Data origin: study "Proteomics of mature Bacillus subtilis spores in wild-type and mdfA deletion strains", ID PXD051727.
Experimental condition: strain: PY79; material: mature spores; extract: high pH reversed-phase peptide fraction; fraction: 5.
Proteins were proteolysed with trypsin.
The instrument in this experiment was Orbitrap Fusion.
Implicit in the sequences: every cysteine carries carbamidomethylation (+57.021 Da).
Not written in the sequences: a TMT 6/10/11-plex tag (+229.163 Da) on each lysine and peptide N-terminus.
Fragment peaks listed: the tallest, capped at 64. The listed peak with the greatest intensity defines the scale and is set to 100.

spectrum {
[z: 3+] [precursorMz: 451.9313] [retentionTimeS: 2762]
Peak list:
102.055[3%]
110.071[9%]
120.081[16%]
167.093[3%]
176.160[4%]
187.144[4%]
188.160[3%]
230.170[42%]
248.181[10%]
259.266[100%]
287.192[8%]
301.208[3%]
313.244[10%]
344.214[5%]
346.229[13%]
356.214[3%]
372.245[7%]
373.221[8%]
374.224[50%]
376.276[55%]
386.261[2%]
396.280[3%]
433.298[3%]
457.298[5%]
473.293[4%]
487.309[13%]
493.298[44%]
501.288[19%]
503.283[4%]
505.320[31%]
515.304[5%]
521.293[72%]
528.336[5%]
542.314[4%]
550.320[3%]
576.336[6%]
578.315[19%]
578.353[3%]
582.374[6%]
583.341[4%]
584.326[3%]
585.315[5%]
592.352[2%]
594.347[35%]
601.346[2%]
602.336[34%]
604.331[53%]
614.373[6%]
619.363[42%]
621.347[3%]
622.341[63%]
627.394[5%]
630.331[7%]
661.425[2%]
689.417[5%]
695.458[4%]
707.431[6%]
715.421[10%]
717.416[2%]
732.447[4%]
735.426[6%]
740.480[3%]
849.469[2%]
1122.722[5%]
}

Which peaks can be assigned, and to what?
y1 +K = 376.276 | y2 +E = 505.320 | y3 +N = 619.363 | y4 +L = 732.447 | b1 +G = 287.192 | b2 +S = 374.224 | b3 +F = 521.293 | b4 +T = 622.341 | b5 +L = 735.426 | b6 +N = 849.469 | y2-H2O = 487.309 | y3-H2O = 601.346 | y3-NH3 = 602.336 | y4-NH3 = 715.421 | b2-H2O = 356.214 | b3-H2O = 503.283 | b4-H2O = 604.331 | b5-H2O = 717.416 | a2 = 346.229 | a3 = 493.298 | a4 = 594.347 | a5 = 707.431 | Imm-E = 102.055 | Imm-F = 120.081 | intact tag = 230.170

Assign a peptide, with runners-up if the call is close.
GSFTLNEK
P(correct): 99%
Other possibilities: none close

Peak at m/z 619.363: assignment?
The peak at m/z 619.363 belongs to y3, i.e. the last 3 residues (NEK), charge 1+.

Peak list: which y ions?
y1, y2, y3 and y4.

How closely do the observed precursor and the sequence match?
The mass error is +1.1 ppm, as the calculated m/z is 451.9308.